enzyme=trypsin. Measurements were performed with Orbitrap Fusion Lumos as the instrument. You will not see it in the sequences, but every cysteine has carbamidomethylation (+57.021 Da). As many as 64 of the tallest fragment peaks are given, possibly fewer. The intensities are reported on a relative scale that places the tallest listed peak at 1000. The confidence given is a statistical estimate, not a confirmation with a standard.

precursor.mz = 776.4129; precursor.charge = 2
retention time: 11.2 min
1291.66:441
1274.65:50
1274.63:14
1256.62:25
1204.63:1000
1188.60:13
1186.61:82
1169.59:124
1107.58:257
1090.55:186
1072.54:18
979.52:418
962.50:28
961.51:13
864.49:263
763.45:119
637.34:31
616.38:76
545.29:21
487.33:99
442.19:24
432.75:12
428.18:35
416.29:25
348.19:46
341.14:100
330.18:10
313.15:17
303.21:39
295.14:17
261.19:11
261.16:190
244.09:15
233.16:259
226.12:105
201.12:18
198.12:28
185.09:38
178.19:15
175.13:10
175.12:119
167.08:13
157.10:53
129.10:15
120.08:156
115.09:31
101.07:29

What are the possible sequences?
FLSPQDTFEALKR (99%)

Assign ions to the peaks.
101.07 is imm(Q); 120.08 is imm(F); 157.10 is int(SP-28); 167.08 is int(SP-18); 175.12 is y1; 185.09 is int(SP); 198.12 is int(PQ-28); 201.12 is int(LS); 226.12 is int(PQ); 233.16 is a2; 244.09 is int(QD); 261.16 is b2; 295.14 is int(SPQ-18); 303.21 is y2; 313.15 is int(SPQ); 330.18 is b3-18; 341.14 is int(PQD); 348.19 is b3; 416.29 is y3; 428.18 is int(SPQD); 432.75 is y7^2; 442.19 is int(PQDT); 487.33 is y4; 545.29 is y9-18^2; 616.38 is y5; 637.34 is y11-18^2; 763.45 is y6; 864.49 is y7; 961.51 is y8-18; 962.50 is y8-17; 979.52 is y8; 1090.55 is y9-17; 1107.58 is y9; 1186.61 is y10-18; 1204.63 is y10; 1274.65 is y11-17; 1291.66 is y11

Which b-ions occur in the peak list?
b2 and b3.

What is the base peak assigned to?
The peak at m/z 1204.63 belongs to y10, i.e. the last 10 residues (PQDTFEALKR), charge 1+.

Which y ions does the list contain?
y1, y2, y3, y4, y5, y6, y7, y8, y9, y10 and y11.

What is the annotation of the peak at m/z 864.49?
m/z 864.49 corresponds to y7, i.e. the last 7 residues (TFEALKR), charge 1+.